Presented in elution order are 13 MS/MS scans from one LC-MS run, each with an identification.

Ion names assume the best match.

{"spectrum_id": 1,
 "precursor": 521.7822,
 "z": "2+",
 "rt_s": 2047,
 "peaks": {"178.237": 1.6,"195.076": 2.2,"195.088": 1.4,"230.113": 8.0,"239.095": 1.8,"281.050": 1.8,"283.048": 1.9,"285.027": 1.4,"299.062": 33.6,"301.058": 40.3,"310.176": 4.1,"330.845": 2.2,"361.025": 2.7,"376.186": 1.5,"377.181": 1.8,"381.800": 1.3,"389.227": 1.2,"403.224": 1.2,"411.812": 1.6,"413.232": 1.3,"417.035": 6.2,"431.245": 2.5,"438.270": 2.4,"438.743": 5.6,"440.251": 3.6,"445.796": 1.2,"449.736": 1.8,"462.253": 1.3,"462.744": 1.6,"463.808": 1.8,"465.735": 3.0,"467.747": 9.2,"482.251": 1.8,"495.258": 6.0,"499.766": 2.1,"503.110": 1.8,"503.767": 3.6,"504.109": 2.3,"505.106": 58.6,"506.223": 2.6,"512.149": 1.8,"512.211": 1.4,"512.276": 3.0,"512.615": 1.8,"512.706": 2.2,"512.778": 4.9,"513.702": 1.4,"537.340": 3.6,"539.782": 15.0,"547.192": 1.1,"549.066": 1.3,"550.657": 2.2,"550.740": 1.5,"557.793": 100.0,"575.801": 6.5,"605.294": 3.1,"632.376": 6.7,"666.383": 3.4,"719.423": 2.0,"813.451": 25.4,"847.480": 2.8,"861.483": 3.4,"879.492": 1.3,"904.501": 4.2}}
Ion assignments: 310.176 y2; 438.270 y3; 537.340 y4; 666.383 y5; 813.451 y6; 230.113 b2; 377.181 b3; 506.223 b4; 605.294 b5; 861.483 b7; 431.245 b7^2; 462.253 y7-18^2; 462.744 y7-17^2; 512.778 precursor-18^2
Sequence: TQFEVKKY
Chance of being right: 99%
Could also be: nothing close

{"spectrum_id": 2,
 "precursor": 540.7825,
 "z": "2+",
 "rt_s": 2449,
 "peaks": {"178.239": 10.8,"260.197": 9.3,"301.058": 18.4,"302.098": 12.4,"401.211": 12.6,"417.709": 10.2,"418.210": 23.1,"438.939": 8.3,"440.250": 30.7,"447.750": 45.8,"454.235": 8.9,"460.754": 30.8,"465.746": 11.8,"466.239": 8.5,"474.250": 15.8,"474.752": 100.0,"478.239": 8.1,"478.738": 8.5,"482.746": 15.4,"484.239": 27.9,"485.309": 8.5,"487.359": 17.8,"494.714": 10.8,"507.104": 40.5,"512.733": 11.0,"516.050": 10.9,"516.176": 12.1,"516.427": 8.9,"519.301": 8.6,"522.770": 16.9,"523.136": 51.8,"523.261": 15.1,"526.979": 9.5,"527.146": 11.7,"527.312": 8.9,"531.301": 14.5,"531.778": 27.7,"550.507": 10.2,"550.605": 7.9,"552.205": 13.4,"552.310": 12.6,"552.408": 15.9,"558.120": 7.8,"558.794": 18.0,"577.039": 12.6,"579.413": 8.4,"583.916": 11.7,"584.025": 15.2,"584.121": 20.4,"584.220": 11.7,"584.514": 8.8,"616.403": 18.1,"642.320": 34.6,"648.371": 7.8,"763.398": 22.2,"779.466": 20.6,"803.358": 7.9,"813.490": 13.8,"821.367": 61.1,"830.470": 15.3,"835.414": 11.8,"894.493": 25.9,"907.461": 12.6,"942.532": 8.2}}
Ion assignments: 260.197 y2; 487.359 y4; 616.403 y5; 779.466 y6; 894.493 y7; 447.750 y7^2; 302.098 b3; 821.367 b7; 803.358 b7-18; 531.778 precursor-18^2; 485.309 int. EKVK
Sequence: GEDYEKVKL
Chance of being right: 99%
Could also be: nothing close

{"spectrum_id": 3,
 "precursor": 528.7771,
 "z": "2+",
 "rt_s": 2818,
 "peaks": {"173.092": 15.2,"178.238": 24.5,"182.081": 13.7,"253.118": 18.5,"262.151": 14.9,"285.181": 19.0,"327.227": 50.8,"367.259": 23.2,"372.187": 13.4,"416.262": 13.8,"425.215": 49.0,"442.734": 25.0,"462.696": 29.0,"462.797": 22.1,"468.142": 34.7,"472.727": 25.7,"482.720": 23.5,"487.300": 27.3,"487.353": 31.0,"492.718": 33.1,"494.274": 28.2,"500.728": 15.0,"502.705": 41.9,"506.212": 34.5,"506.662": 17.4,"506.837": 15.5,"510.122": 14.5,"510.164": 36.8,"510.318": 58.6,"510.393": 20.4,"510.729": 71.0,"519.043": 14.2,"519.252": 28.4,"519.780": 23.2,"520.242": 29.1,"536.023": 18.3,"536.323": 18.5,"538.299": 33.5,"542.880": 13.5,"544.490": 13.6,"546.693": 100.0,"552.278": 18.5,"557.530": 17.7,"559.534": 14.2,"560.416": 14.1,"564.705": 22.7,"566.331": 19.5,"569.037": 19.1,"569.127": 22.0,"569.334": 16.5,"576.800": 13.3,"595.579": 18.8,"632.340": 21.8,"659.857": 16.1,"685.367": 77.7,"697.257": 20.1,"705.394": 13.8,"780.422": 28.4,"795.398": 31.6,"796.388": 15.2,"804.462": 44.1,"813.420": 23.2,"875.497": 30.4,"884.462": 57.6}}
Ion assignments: 262.151 y2; 425.215 y3; 538.299 y4; 685.367 y5; 813.420 y6; 884.462 y7; 442.734 y7^2; 173.092 b2; 372.187 b4; 519.252 b5; 632.340 b6; 795.398 b7; 552.278 int. QFIY
Sequence: TAAQFIYSR
Chance of being right: 99%
Could also be: nothing close

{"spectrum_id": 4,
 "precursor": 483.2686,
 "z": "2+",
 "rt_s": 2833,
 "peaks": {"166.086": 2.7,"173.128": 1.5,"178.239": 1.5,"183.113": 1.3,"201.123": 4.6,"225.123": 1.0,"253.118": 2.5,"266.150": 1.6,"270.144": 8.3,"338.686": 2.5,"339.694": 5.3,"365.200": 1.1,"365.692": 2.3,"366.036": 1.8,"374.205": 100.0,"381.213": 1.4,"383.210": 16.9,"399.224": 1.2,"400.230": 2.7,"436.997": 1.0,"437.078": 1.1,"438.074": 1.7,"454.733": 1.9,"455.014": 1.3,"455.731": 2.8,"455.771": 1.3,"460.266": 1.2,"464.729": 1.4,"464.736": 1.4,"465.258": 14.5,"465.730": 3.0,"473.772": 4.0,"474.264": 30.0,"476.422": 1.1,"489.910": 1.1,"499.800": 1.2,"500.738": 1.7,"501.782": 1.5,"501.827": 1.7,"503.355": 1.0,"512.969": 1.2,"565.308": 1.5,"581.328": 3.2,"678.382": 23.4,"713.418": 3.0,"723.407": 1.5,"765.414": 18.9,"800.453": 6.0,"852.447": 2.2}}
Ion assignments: 166.086 y1; 253.118 y2; 381.213 y3; 581.328 y5; 678.382 y6; 339.694 y6^2; 765.414 y7; 383.210 y7^2; 852.447 y8; 201.123 b2; 713.418 b7; 800.453 b8; 374.205 y7-18^2; 183.113 b2-18; 270.144 b3-18; 173.128 a2; 474.264 precursor-18^2
Sequence: LSSPVTKSF
Chance of being right: 99%
Could also be: nothing close

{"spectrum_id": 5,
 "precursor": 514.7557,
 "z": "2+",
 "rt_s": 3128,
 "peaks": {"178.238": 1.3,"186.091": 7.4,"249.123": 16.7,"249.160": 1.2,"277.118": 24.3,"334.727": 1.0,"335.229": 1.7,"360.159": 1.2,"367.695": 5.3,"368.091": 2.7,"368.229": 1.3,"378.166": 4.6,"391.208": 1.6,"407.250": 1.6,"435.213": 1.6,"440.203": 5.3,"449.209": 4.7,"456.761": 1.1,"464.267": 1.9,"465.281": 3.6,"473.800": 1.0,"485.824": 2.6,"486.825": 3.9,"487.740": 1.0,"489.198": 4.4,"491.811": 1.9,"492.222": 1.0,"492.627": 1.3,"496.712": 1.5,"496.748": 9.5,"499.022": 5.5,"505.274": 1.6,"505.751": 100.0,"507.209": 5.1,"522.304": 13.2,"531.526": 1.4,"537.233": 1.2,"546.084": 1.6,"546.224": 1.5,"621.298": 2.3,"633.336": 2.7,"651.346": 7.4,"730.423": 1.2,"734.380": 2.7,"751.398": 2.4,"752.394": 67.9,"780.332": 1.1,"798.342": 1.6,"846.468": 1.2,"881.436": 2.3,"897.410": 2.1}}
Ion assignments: 368.229 y3; 465.281 y4; 522.304 y5; 651.346 y6; 752.394 y7; 881.436 y8; 277.118 b2; 378.166 b3; 507.209 b4; 798.342 b7; 897.410 b8; 449.209 b8^2; 633.336 y6-18; 734.380 y7-18; 367.695 y7-18^2; 360.159 b3-18; 489.198 b4-18; 546.224 b5-18; 780.332 b7-18; 440.203 b8-18^2; 249.123 a2; 505.751 precursor-18^2; 391.208 int. GPHV
Sequence: FETEGPHVL
Chance of being right: 99%
Could also be: nothing close

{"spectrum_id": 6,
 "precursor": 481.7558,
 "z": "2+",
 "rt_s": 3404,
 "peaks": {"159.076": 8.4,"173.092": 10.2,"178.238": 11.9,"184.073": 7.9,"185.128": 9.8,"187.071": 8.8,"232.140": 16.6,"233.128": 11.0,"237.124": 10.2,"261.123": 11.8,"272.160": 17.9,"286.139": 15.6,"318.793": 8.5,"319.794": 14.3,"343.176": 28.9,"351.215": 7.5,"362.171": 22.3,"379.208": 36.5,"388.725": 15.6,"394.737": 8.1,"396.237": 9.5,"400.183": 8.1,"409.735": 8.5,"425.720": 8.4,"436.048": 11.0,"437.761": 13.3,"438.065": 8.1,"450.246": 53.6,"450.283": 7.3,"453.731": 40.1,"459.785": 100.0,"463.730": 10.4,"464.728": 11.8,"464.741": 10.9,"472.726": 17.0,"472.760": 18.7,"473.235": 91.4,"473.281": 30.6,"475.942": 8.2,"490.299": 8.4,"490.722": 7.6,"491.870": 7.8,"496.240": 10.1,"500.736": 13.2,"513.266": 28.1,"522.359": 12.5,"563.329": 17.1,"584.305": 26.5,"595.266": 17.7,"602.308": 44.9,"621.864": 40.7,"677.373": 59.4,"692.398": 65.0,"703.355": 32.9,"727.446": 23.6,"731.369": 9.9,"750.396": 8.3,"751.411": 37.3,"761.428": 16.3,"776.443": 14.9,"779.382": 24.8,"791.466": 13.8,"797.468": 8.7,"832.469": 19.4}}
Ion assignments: 232.140 y2; 379.208 y3; 450.246 y4; 563.329 y5; 677.373 y6; 776.443 y7; 388.725 y7^2; 187.071 b2; 286.139 b3; 400.183 b4; 513.266 b5; 584.305 b6; 731.369 b7; 496.240 b5-17; 159.076 a2
Sequence: DAVNLAFGR
Chance of being right: 99%
Could also be: nothing close

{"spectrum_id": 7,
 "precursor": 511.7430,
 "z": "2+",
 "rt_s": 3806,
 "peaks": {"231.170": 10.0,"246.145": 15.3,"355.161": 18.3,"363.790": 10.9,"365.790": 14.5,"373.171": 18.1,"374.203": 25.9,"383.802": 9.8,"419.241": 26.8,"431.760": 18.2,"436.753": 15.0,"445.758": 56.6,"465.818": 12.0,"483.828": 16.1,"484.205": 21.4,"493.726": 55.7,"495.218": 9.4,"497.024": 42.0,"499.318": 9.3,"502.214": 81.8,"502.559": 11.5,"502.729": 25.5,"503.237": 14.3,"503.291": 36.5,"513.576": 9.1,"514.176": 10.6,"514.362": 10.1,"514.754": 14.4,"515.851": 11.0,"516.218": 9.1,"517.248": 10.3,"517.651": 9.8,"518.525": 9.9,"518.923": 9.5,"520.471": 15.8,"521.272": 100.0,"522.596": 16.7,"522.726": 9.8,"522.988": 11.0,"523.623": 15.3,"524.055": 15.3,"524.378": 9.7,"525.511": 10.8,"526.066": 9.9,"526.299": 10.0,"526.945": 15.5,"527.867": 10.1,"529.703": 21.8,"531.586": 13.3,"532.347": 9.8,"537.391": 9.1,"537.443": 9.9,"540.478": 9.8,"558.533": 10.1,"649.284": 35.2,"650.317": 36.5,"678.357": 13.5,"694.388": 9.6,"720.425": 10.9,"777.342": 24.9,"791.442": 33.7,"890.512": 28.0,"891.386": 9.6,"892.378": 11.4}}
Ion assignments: 246.145 y2; 374.203 y3; 521.272 y4; 650.317 y5; 373.171 b4; 502.214 b5; 649.284 b6; 777.342 b7; 891.386 b8; 355.161 b4-18; 484.205 b5-18
Sequence: GESVEFQNL
Chance of being right: 99%
Could also be: nothing close

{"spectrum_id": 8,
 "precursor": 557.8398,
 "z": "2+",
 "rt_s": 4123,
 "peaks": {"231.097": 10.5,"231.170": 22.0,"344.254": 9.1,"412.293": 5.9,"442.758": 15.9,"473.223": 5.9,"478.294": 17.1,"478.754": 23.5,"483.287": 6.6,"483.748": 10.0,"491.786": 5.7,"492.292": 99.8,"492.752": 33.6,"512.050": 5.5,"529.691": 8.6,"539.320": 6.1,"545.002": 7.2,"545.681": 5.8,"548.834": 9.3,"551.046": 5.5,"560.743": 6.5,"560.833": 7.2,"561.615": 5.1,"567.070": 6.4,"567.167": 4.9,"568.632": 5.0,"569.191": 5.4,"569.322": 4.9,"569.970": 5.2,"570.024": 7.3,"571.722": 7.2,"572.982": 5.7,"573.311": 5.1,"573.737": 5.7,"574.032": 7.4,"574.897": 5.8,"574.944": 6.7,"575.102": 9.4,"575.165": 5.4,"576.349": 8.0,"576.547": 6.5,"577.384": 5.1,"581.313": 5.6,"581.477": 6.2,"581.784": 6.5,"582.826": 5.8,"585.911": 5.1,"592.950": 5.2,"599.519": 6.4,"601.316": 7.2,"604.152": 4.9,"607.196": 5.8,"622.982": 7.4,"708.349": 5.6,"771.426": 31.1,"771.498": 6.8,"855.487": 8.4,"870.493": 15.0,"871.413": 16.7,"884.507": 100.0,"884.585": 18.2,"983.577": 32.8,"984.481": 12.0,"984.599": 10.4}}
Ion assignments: 231.170 y2; 344.254 y3; 771.498 y7; 884.585 y8; 231.097 b2; 473.223 b4; 601.316 b5; 771.426 b7; 884.507 b8; 442.758 b8^2; 983.577 b9; 492.292 b9^2; 483.287 b9-18^2; 548.834 precursor-18^2; 412.293 int. KAVI
Sequence: TELEKAVIVL
Chance of being right: 99%
Could also be: nothing close

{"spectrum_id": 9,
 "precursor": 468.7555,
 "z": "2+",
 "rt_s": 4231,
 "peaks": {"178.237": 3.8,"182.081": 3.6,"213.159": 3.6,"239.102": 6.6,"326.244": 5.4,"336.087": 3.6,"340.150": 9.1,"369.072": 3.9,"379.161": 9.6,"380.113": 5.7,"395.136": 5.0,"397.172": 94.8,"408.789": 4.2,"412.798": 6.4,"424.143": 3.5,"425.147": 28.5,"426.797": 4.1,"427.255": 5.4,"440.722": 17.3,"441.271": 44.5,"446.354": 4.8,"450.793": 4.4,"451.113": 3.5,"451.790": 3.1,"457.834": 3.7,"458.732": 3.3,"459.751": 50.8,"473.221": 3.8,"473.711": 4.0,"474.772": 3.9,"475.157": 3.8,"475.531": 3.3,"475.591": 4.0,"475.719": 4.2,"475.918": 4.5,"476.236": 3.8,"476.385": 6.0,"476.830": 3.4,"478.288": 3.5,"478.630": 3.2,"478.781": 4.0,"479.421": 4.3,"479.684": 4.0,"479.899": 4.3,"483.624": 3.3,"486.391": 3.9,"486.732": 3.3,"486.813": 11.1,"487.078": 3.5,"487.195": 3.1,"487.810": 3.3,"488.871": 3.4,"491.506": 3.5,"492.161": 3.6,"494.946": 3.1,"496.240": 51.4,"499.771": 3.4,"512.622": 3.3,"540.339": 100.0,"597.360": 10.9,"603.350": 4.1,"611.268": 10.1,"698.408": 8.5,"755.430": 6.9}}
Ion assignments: 182.081 y1; 239.102 y2; 340.150 y3; 397.172 y4; 496.240 y5; 611.268 y6; 213.159 b2; 326.244 b3; 441.271 b4; 540.339 b5; 597.360 b6; 698.408 b7; 755.430 b8; 379.161 y4-18; 459.751 precursor-18^2
Sequence: VLIDVGTGY
Chance of being right: 99%
Could also be: nothing close

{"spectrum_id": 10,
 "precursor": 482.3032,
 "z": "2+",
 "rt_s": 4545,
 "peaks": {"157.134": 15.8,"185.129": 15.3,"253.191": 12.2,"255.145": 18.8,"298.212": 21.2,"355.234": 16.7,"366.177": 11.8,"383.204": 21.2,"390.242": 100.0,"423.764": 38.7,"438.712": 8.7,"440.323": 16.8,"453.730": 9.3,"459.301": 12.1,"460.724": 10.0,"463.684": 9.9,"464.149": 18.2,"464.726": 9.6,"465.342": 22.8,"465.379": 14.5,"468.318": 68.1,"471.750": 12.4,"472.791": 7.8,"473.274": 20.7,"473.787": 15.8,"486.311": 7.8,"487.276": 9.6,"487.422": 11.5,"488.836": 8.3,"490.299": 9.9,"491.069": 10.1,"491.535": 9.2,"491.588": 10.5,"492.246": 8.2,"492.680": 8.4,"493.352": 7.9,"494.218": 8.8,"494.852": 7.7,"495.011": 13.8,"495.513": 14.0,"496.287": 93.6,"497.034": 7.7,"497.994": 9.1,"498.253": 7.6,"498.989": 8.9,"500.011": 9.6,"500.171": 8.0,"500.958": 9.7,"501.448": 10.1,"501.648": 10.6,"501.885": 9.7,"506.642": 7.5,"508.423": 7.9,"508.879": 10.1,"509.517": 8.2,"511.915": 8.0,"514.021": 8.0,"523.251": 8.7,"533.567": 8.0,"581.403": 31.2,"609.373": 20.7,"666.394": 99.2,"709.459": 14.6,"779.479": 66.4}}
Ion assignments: 255.145 y2; 383.204 y3; 496.287 y4; 609.373 y5; 666.394 y6; 779.479 y7; 390.242 y7^2; 185.129 b2; 298.212 b3; 355.234 b4; 468.318 b5; 581.403 b6; 709.459 b7; 423.764 b8^2; 366.177 y3-17; 157.134 a2; 440.323 a5; 473.787 precursor-17^2
Sequence: ALLGILQHV
Chance of being right: 99%
Could also be: nothing close

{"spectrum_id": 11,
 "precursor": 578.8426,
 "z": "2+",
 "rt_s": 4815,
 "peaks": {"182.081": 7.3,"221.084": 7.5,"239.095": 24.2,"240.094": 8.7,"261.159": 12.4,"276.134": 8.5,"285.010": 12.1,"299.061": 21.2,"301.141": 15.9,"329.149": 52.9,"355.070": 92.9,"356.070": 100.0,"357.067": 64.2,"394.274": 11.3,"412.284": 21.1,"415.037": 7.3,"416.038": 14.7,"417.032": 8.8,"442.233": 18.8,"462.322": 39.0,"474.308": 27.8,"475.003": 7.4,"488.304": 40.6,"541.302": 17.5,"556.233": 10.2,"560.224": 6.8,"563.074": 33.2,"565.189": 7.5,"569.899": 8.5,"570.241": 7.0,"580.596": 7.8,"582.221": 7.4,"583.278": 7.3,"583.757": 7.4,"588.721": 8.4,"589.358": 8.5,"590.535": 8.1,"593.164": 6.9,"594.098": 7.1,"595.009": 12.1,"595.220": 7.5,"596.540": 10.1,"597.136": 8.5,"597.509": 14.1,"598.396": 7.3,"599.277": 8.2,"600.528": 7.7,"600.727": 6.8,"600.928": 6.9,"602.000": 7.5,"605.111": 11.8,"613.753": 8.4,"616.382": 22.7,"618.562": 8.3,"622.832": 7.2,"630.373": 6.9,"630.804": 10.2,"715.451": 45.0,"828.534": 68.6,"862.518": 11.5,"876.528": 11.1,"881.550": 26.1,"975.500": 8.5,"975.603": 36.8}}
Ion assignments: 182.081 y1; 329.149 y2; 442.233 y3; 541.302 y4; 881.550 y7; 276.134 b2; 616.382 b5; 715.451 b6; 828.534 b7; 975.603 b8; 488.304 b8^2
Sequence: FQKIVVLFY
Chance of being right: 99%
Could also be: nothing close

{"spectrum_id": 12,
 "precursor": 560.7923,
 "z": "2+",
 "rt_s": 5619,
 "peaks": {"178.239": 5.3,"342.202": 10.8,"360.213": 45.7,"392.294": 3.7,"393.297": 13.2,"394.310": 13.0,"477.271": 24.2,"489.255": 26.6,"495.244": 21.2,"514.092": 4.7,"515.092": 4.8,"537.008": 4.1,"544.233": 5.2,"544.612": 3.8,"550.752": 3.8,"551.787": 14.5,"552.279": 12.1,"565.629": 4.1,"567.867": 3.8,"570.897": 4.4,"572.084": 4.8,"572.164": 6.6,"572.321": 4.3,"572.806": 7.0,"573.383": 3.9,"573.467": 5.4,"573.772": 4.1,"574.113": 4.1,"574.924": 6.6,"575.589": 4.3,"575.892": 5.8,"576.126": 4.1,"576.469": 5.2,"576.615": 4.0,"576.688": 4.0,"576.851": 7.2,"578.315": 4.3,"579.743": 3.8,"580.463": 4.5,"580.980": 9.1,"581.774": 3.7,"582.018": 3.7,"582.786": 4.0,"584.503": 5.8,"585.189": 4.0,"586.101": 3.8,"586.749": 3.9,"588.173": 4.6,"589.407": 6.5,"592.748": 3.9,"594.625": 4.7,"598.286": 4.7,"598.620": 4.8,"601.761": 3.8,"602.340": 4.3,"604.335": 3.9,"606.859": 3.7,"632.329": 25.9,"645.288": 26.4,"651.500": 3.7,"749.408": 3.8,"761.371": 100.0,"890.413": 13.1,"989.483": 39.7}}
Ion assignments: 360.213 y3; 489.255 y4; 602.340 y5; 749.408 y6; 632.329 b5; 761.371 b6; 890.413 b7; 989.483 b8; 342.202 y3-18; 604.335 a5; 551.787 precursor-18^2; 552.279 precursor-17^2
Sequence: IEEFLEEVL
Chance of being right: 99%
Could also be: nothing close

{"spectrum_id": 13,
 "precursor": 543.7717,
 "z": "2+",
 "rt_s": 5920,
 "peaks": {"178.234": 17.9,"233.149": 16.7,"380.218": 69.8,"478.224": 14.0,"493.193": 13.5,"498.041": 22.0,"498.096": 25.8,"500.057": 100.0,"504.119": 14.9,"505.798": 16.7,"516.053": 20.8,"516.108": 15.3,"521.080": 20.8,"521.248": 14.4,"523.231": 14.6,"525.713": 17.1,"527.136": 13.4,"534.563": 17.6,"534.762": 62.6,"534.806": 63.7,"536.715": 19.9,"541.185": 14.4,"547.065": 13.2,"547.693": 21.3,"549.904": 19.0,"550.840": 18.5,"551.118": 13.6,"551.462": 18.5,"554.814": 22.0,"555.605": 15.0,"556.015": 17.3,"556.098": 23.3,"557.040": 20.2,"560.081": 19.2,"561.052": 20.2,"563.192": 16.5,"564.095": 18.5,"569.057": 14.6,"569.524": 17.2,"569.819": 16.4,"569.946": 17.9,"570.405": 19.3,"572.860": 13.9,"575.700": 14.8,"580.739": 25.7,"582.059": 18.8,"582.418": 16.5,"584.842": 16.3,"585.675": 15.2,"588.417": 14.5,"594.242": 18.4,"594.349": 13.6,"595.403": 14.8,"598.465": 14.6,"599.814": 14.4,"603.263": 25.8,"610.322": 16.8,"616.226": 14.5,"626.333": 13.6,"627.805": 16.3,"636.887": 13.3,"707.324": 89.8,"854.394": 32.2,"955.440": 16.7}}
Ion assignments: 233.149 y2; 380.218 y3; 594.349 y5; 493.193 b4; 594.242 b5; 707.324 b6; 854.394 b7; 955.440 b8; 534.762 precursor-18^2
Sequence: TEDFTLFTL
Chance of being right: 98%
Could also be: nothing close

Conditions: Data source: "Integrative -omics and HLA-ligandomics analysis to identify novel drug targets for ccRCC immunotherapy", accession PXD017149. This one is from Homo sapiens. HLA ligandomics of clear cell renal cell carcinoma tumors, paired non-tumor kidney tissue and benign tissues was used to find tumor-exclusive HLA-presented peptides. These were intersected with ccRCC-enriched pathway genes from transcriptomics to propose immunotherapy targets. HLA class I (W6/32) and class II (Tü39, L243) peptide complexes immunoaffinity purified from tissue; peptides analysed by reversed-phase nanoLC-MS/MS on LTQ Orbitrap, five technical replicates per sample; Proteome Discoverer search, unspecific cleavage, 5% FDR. Sample conditions: material: kidney tumor tissue; clinical group: clear cell renal cell carcinoma. Protease treatment was omitted before the peptides were measured. Recorded with CID fragmentation (instrument: LTQ Orbitrap).